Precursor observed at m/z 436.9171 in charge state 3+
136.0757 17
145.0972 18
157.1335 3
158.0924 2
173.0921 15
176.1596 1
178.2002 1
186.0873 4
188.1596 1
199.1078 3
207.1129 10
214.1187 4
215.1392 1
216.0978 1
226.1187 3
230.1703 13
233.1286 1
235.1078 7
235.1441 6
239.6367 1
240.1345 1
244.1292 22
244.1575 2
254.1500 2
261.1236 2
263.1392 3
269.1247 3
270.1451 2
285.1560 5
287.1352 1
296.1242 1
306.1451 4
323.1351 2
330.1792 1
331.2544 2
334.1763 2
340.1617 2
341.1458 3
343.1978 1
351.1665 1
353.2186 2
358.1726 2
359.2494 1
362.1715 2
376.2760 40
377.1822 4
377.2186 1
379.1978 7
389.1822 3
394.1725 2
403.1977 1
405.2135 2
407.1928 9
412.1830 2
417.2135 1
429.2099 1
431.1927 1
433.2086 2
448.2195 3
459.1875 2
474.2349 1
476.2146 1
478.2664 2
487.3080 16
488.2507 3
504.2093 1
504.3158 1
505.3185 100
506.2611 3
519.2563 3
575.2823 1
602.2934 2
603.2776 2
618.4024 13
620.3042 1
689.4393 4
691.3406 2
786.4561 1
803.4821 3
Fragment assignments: y_2 = 505.3185, y_1 = 376.2760, b_3 = 244.1292, a_2 = 145.0972, Imm-Y = 136.0757, y_2-H2O = 487.3080, b_2 = 173.0921, y_3 = 618.4024, tag ion = 230.1703, internal AY-CO = 207.1129, b_4 = 407.1928, internal AY = 235.1078, a_4 = 379.1978, internal YV-CO = 235.1441, internal VNA = 285.1560, y_4 = 689.4393, internal VN = 214.1187, internal NA = 186.0873, internal AAY = 306.1451, internal YVN = 377.1822, internal AYVN = 448.2195, internal YV = 263.1392, b_5 = 506.2611, b_3-H2O = 226.1187, y_5 = 803.4821, b_4-H2O = 389.1822, b_5-H2O = 488.2507, y_2-H2O 2+ = 244.1575, b_7 = 691.3406, b_6-H2O = 602.2934, internal AYV = 334.1763, internal NA-CO = 158.0924, internal AAYV = 405.2135, b_6-NH3 = 603.2776, a_5 = 478.2664, b_6 = 620.3042, y_5-NH3 = 786.4561, y_1-NH3 = 359.2494
Top hit: TAAYVNAIEK[+229.1629], probability 99%
Elemental formula: C56[13C]4H98N13[15N]O18 | Matched intensity: 84% | Bond coverage: 8 of 9 | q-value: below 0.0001 | Species: Mus musculus | Observed mass: 1307.729 Da | Stretches of unproven order: T1-A2

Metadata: The material is from Mus musculus. Experimental condition: run type: fraction series; material: liver; genotype: Hlcs floxed; time: 24 h fasted; tmt mix: eGFP-injected control and iCre-injected Hlcs liver knockout; fraction: 20. Proteolysis: trypsin. MS instrument: Orbitrap Fusion Lumos | fragmentation: HCD.